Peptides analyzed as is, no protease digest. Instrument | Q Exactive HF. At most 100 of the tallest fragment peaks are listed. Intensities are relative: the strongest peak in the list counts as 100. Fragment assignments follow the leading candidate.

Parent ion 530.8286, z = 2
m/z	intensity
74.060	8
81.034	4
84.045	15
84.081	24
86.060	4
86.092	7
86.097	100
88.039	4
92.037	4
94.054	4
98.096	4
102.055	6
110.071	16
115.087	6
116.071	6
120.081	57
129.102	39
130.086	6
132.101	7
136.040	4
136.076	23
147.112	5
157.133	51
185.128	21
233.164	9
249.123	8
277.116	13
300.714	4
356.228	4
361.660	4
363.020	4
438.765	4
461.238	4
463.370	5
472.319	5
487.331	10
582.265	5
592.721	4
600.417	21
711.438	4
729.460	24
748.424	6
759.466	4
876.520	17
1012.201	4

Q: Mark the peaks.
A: 147.11 (y1) | 487.33 (y4) | 600.42 (y5) | 300.71 (y5^2) | 729.46 (y6) | 876.52 (y7) | 438.77 (y7^2) | 185.13 (b2) | 461.24 (b4) | 129.10 (y1-H2O) | 130.09 (y1-NH3) | 356.23 (y6-H2O^2) | 157.13 (a2) | 249.12 (internal-FE-CO) | 277.12 (internal-FE) | 84.05 (immonium E-H2O) | 84.08 (immonium K-NH3) | 86.10 (immonium L/I) | 102.06 (immonium E) | 120.08 (immonium F)

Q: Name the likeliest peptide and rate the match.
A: ALFEIALRK
Posterior probability: 0.99

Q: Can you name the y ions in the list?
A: y1, y4, y5, y6 and y7.

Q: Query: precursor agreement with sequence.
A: The error is -1.3 ppm relative to the theoretical m/z of 530.8293.